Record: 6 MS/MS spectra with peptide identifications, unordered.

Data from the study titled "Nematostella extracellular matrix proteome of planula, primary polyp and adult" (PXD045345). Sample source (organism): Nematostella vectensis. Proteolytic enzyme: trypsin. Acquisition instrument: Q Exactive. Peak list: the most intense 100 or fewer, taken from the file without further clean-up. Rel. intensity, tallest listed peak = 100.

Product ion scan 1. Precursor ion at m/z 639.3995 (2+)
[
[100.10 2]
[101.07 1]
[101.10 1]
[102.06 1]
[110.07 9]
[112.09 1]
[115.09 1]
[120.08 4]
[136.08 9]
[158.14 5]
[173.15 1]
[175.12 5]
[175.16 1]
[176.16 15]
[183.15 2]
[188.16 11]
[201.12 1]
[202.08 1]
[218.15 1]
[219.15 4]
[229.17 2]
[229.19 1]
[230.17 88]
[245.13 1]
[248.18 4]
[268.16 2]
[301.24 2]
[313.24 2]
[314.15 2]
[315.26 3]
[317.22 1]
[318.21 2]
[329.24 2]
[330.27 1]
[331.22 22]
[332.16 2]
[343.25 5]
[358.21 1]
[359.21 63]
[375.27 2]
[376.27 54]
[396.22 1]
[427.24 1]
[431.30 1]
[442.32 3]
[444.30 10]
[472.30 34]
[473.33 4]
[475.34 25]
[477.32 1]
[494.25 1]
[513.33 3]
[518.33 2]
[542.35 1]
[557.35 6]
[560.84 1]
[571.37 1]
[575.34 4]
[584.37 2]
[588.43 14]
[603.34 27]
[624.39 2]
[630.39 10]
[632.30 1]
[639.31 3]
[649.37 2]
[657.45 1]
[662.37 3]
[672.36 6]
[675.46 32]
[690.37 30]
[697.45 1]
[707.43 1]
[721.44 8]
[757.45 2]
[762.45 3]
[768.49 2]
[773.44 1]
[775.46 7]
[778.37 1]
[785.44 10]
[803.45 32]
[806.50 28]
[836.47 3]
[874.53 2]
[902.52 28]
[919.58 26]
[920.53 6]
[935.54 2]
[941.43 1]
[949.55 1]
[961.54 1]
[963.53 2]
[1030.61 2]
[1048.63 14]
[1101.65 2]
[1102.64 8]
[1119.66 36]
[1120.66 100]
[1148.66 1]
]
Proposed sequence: (tmt)-ELMSLVK(tmt) (almost certain, 99%)
Ions assigned: 376.27 y1; 475.34 y2; 588.43 y3; 675.46 y4; 806.50 y5; 919.58 y6; 359.21 b1; 472.30 b2; 603.34 b3; 690.37 b4; 803.45 b5; 902.52 b6; 657.45 y4-H2O; 672.36 b4-H2O; 785.44 b5-H2O; 331.22 a1; 444.30 a2; 575.34 a3; 662.37 a4; 775.46 a5; 874.53 a6; 630.39 precursor-H2O^2+; 201.12 internal-SL; 245.13 internal-LM; 314.15 internal-LMS-H2O; 332.16 internal-LMS; 102.06 E immonium; 230.17 cleaved tag

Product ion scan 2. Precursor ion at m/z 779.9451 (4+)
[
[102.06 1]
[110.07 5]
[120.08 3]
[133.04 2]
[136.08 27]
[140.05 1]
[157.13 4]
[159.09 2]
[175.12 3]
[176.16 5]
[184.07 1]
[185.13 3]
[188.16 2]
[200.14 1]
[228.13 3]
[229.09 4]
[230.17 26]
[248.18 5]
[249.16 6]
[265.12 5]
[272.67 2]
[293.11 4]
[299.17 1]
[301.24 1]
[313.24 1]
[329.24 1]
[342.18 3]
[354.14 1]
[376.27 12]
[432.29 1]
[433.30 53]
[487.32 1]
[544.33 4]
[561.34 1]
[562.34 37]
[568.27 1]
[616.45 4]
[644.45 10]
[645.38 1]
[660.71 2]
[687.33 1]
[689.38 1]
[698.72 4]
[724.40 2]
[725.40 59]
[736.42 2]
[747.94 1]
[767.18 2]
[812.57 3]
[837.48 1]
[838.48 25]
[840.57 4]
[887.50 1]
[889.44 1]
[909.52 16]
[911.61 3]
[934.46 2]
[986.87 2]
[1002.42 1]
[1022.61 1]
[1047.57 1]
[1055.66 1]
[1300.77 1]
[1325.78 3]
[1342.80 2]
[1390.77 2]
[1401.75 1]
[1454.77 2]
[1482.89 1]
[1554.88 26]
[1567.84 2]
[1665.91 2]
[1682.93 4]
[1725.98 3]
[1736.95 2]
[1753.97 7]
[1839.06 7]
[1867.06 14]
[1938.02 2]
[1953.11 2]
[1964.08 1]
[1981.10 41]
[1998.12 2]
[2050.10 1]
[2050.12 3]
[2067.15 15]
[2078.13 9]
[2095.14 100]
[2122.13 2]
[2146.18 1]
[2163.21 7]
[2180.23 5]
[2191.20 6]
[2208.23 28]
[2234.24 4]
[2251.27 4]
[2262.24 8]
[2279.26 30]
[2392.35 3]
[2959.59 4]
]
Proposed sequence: (tmt)-GK(tmt)PVAGSMRPDQALNNLAIYEGK(tmt) (almost certain, 99%)
Ions assigned: 376.27 y1; 433.30 y2; 562.34 y3; 725.40 y4; 838.48 y5; 909.52 y6; 1022.61 y7; 644.45 b2; 840.57 b4; 911.61 b5; 1055.66 b7; 1342.80 b9; 1554.88 b11; 1682.93 b12; 1753.97 b13; 1867.06 b14; 1981.10 b15; 2095.14 b16; 2208.23 b17; 2279.26 b18; 2392.35 b19; 544.33 y3-H2O; 272.67 y3-H2O^2+; 1325.78 b9-NH3; 1665.91 b12-NH3; 1736.95 b13-NH3; 1964.08 b15-NH3; 2078.13 b16-NH3; 2191.20 b17-NH3; 2262.24 b18-NH3; 616.45 a2; 812.57 a4; 1725.98 a13; 1839.06 a14; 1953.11 a15; 2067.15 a16; 2180.23 a17; 2251.27 a18; 157.13 internal-AL-CO; 185.13 internal-AL; 200.14 internal-LN-CO; 228.13 internal-LN; 229.09 internal-NN; 265.12 internal-YE-CO; 293.11 internal-YE; 299.17 internal-ALN; 342.18 internal-LNN; 102.06 E immonium; 136.08 Y immonium; 230.17 cleaved tag

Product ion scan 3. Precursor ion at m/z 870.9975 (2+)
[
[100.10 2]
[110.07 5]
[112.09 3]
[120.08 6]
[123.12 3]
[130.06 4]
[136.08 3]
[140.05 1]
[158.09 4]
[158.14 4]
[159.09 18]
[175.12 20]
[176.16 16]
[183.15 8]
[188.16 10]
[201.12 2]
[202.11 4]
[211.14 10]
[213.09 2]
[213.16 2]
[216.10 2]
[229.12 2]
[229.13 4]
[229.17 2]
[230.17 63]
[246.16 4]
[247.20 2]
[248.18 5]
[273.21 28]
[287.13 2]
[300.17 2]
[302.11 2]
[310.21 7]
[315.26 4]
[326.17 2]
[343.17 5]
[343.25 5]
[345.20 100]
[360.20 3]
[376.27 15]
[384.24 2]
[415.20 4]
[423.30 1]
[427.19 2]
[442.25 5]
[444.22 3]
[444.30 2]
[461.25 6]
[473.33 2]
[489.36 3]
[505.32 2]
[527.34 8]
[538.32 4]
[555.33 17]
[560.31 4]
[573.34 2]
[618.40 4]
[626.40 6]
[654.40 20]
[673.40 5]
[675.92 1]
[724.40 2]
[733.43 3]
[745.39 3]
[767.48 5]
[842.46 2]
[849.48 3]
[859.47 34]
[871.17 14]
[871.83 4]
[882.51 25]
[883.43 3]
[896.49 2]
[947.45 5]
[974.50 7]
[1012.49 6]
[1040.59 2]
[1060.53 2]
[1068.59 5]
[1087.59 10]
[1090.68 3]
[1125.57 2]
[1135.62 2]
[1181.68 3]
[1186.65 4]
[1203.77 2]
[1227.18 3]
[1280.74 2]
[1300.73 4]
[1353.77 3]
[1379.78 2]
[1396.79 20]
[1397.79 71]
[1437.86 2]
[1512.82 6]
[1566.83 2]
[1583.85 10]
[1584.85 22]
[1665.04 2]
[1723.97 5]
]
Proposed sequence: (tmt)-DPLVIDWLVTNAR (almost certain, 99%)
Ions assigned: 175.12 y1; 246.16 y2; 360.20 y3; 461.25 y4; 560.31 y5; 673.40 y6; 859.47 y7; 974.50 y8; 1087.59 y9; 1186.65 y10; 1396.79 y12; 345.20 b1; 442.25 b2; 555.33 b3; 654.40 b4; 767.48 b5; 882.51 b6; 1068.59 b7; 1181.68 b8; 1280.74 b9; 158.09 y1-NH3; 229.13 y2-NH3; 343.17 y3-NH3; 444.22 y4-NH3; 527.34 a3; 626.40 a4; 1040.59 a7; 183.15 internal-PL-CO; 201.12 internal-VT; 211.14 internal-PL; 213.16 internal-LV; 216.10 internal-TN; 229.12 internal-ID; 287.13 internal-TNA; 300.17 internal-WL; 302.11 internal-DW; 310.21 internal-PLV; 415.20 internal-IDW; 423.30 internal-PLVI; 538.32 internal-PLVID; 724.40 internal-PLVIDW; 112.09 R-NH3 immonium; 159.09 W immonium; 230.17 cleaved tag

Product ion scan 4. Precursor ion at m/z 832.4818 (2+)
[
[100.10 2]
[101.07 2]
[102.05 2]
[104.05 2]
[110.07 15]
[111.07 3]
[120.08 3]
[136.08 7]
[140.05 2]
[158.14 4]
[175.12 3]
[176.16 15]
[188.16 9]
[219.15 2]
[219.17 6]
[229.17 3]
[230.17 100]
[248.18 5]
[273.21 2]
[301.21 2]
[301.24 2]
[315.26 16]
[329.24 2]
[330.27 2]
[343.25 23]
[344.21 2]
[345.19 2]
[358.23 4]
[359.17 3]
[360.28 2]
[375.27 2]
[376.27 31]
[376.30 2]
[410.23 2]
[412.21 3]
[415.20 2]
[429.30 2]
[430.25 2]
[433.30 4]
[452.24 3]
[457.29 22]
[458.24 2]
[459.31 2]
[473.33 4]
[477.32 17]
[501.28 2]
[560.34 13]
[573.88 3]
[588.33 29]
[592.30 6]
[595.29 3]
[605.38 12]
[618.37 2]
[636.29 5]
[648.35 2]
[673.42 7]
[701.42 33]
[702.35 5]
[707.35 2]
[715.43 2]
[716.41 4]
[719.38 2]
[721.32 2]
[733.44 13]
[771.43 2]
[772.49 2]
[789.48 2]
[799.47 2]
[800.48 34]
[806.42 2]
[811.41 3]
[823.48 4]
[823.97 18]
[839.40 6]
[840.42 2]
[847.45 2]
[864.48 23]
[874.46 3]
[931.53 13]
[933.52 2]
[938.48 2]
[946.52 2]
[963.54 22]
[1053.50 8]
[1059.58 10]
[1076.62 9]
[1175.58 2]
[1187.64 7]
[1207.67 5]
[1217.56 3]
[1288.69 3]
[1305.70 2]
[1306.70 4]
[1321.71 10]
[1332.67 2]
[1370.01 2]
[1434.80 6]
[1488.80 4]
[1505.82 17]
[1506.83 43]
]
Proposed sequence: (tmt)-LNMIVMQQTK(tmt) (almost certain, 99%)
Ions assigned: 376.27 y1; 477.32 y2; 605.38 y3; 733.44 y4; 864.48 y5; 963.54 y6; 1076.62 y7; 1207.67 y8; 1321.71 y9; 343.25 b1; 457.29 b2; 588.33 b3; 701.42 b4; 800.48 b5; 931.53 b6; 1059.58 b7; 1187.64 b8; 1288.69 b9; 459.31 y2-H2O; 715.43 y4-H2O; 716.41 y4-NH3; 847.45 y5-NH3; 946.52 y6-NH3; 315.26 a1; 429.30 a2; 560.34 a3; 673.42 a4; 772.49 a5; 823.48 precursor-H2O^2+; 823.97 precursor-NH3^2+; 359.17 internal-NMI; 458.24 internal-NMIV; 101.07 Q immonium; 104.05 M immonium; 230.17 cleaved tag

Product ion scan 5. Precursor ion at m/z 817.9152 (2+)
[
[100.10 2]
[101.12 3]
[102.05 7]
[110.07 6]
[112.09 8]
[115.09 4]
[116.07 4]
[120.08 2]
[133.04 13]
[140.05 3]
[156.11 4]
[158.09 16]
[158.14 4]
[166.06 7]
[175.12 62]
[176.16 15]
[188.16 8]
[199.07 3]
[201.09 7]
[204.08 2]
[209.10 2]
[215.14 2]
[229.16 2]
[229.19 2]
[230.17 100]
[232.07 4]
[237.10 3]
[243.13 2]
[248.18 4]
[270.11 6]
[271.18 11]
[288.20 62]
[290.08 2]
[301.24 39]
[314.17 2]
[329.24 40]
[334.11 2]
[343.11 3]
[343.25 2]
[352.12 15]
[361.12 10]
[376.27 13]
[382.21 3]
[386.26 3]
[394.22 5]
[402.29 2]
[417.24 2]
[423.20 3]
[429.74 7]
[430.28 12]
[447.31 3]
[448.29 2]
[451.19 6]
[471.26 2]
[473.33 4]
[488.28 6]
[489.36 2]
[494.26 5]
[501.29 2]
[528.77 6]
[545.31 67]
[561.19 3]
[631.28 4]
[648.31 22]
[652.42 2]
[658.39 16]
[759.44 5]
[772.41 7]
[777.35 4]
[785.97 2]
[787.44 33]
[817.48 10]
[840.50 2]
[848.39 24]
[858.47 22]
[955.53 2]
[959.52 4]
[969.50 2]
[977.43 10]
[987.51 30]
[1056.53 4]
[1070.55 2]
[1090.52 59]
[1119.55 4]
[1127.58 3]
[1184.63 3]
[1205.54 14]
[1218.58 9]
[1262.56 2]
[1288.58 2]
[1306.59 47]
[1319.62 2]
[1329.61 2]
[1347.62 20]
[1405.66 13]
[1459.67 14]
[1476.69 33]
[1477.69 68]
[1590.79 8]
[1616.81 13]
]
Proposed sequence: (tmt)-VTDLEAEC(cam)AELR (almost certain, 99%)
Ions assigned: 175.12 y1; 288.20 y2; 417.24 y3; 488.28 y4; 648.31 y5; 777.35 y6; 848.39 y7; 977.43 y8; 1090.52 y9; 1205.54 y10; 1306.59 y11; 329.24 b1; 430.28 b2; 545.31 b3; 658.39 b4; 787.44 b5; 858.47 b6; 987.51 b7; 1218.58 b9; 1347.62 b10; 158.09 y1-NH3; 271.18 y2-NH3; 471.26 y4-NH3; 631.28 y5-NH3; 1288.58 y11-H2O; 969.50 b7-H2O; 1329.61 b10-H2O; 301.24 a1; 402.29 a2; 759.44 a5; 959.52 a7; 1319.62 a10; 201.09 internal-EA; 204.08 internal-C(cam)A-CO; 215.14 internal-LE-CO; 232.07 internal-C(cam)A; 243.13 internal-LE; 290.08 internal-EC(cam); 314.17 internal-LEA; 343.11 internal-AEC(cam)-H2O; 361.12 internal-AEC(cam); 102.05 E immonium; 112.09 R-NH3 immonium; 133.04 C(cam) immonium; 230.17 cleaved tag

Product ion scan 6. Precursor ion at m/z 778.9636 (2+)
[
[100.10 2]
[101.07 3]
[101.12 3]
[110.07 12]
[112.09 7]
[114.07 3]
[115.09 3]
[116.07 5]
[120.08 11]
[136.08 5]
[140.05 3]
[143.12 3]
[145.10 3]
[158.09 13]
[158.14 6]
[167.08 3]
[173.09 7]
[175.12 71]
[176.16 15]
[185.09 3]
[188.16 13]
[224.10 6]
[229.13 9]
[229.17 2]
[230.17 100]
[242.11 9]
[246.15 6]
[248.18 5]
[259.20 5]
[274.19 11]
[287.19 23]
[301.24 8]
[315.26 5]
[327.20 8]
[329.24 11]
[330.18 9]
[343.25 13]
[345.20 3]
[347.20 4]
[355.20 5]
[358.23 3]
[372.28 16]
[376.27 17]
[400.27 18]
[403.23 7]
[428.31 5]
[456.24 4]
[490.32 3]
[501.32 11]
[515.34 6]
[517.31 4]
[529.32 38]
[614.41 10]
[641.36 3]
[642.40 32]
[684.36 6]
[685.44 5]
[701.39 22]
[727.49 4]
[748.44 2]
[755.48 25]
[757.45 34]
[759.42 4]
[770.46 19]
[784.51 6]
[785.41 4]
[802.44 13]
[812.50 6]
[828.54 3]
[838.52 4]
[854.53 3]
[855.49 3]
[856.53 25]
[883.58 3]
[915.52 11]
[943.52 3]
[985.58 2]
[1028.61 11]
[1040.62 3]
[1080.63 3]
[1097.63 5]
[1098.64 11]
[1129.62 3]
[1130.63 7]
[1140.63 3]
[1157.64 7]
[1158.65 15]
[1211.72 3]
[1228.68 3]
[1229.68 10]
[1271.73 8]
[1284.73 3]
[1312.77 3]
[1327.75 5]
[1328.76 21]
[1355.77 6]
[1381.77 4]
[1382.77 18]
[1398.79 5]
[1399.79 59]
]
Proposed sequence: (tmt)-GLELLTPSGITAR (almost certain, 99%)
Ions assigned: 175.12 y1; 246.15 y2; 347.20 y3; 517.31 y5; 701.39 y7; 802.44 y8; 915.52 y9; 1028.61 y10; 1157.64 y11; 287.19 b1; 400.27 b2; 529.32 b3; 642.40 b4; 755.48 b5; 856.53 b6; 1040.62 b8; 1097.63 b9; 158.09 y1-NH3; 229.13 y2-NH3; 330.18 y3-NH3; 684.36 y7-NH3; 785.41 y8-NH3; 1140.63 y11-NH3; 838.52 b6-H2O; 259.20 a1; 372.28 a2; 501.32 a3; 614.41 a4; 727.49 a5; 828.54 a6; 145.10 internal-TA-CO; 167.08 internal-PS-H2O; 173.09 internal-TA; 185.09 internal-PS; 224.10 internal-PSG-H2O; 242.11 internal-PSG; 355.20 internal-PSGI; 456.24 internal-PSGIT; 112.09 R-NH3 immonium; 230.17 cleaved tag